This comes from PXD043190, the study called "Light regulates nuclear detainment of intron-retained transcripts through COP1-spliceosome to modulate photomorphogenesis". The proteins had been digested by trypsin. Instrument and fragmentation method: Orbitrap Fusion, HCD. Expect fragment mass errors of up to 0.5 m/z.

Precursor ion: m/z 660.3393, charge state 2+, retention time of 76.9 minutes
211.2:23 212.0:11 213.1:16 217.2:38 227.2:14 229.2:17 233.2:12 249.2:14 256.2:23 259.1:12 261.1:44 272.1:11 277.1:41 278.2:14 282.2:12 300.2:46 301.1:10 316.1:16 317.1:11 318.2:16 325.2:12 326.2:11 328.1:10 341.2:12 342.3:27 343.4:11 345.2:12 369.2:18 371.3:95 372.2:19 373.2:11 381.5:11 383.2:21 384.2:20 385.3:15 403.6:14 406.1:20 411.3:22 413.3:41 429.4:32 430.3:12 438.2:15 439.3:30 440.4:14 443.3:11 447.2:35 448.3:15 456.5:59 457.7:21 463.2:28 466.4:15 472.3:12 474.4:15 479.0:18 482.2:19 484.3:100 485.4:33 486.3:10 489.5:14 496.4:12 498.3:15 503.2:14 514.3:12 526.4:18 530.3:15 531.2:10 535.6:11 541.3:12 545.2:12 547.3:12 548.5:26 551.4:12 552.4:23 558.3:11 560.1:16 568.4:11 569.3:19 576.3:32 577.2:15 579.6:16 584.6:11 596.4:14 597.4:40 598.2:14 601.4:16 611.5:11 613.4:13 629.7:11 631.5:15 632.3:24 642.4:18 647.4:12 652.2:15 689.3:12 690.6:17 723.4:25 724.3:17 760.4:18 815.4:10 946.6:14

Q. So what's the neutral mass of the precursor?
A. 1318.664 Da, from (m/z − 1.00728) × 2.

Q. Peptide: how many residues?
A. The peptide is 12 residues long.

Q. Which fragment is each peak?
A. 484.3 = b5, 371.3 = b4, 300.2 = y3-H2O, 261.1 = y2, 597.4 = b6, 447.2 = y4, 485.4 = b5 isotope, 576.3 = y5, 723.4 = y6, 256.2 = b3, 372.2 = b4 isotope, 318.2 = y3, 577.2 = y5 isotope, 558.3 = y5-H2O

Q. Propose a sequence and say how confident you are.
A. AALDLIFEEGLE
Conf.: very high
Other contenders: n/a

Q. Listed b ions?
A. b3, b4, b5 and b6.